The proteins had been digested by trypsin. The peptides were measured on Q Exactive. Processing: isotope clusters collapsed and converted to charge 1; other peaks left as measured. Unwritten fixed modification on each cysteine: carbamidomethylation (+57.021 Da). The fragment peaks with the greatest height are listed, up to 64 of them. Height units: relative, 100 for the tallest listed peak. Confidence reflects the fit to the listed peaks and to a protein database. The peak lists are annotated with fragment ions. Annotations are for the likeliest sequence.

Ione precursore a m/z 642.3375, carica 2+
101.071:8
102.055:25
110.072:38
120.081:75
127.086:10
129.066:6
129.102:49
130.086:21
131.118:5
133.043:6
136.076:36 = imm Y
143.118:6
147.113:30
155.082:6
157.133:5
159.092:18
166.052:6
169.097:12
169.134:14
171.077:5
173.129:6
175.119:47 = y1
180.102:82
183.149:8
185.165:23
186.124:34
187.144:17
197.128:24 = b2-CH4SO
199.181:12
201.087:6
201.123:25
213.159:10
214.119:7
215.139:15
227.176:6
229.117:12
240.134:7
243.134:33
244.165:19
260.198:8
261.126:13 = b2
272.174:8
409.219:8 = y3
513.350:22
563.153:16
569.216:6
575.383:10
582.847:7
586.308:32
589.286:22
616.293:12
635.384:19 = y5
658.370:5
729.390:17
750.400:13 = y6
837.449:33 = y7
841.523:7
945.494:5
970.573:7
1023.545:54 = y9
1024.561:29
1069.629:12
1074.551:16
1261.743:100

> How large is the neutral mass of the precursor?
Mass (neutral) 1282.660 Da, computed as (m/z − 1.00728) × 2.

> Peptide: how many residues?
Residue count: 11.

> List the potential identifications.
LM(ox)SVSDLLAYR
Match confidence: secure
Alternatives: none

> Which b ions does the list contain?
b2.

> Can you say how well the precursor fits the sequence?
Computed m/z 642.3368, giving +1.0 ppm error.

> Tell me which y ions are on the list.
y1, y3, y5, y6, y7 and y9.

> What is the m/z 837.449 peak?
For m/z 837.449, the assignment is y7: the last 7 residues (SDLLAYR), charge 1+.